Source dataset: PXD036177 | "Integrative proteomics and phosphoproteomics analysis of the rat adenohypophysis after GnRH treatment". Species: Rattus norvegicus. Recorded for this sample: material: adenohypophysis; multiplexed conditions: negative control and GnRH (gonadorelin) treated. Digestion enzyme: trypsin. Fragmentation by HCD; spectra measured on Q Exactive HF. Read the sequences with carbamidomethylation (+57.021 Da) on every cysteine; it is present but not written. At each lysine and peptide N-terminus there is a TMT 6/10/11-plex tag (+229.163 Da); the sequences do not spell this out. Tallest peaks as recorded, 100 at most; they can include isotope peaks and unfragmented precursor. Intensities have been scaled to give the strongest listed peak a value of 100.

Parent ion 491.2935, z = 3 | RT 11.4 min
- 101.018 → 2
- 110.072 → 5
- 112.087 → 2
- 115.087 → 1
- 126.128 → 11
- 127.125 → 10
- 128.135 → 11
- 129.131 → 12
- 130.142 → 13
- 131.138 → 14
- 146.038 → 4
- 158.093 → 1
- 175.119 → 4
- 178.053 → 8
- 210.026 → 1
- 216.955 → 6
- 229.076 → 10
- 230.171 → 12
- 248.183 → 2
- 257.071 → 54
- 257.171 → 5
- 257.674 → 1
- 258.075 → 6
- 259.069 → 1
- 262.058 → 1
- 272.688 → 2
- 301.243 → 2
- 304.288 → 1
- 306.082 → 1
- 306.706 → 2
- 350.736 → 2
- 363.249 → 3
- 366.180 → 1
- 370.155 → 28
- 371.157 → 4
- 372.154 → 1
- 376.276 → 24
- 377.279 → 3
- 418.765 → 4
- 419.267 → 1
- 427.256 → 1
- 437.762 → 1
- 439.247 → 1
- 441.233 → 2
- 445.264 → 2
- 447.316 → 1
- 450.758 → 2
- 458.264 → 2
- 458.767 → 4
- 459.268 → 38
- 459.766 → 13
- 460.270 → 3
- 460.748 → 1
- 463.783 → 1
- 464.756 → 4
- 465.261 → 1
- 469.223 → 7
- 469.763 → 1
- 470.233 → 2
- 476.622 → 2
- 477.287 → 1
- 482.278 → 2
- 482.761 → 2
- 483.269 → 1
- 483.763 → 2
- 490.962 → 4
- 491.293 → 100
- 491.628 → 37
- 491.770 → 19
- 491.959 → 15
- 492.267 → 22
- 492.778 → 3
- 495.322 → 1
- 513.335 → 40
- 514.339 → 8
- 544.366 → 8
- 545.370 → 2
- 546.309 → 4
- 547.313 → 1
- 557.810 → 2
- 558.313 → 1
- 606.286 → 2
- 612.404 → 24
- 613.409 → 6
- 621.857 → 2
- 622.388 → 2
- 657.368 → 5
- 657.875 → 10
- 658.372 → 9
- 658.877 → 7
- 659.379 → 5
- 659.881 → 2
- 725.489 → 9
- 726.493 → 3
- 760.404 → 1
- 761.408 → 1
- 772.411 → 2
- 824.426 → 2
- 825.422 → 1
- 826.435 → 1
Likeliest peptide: SQTPERPAK
Estimated confidence: 0.90
Other candidates: nothing close
Molecular formula: C58[13C]8H112N16[15N]2O19 | Calculated mass: 1470.8560 Da | Precursor mass error: +1.8 ppm | Bonds covered: 6 of 8 | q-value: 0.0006 | Taxon: Rattus norvegicus | Observed mass: 1470.859 Da | Order not fixed by the main ion series: S1-Q2, P4-E5
Labelled peaks: precursor^3 at 491.293, precursor^3 M+1 at 491.628, y1 at 376.276, precursor^3 M+2 at 491.959, reporter ion at 131.138, reporter ion at 130.142, reporter ion at 129.131, intact tag at 230.171, reporter ion at 126.128, reporter ion at 128.135, reporter ion at 127.125, y3 at 544.366, b6^2 at 464.756, b3 at 546.309, y1 M+1 at 377.279, y4^2 at 350.736, b2 at 445.264, y3 M+1 at 545.370, y3^2 at 272.688, b5 at 772.411, imm R-NH3 at 112.087, b6^2 M+1 at 465.261, y2 at 447.316, y6^2 at 463.783, b3 M+1 at 547.313, b2-H2O at 427.256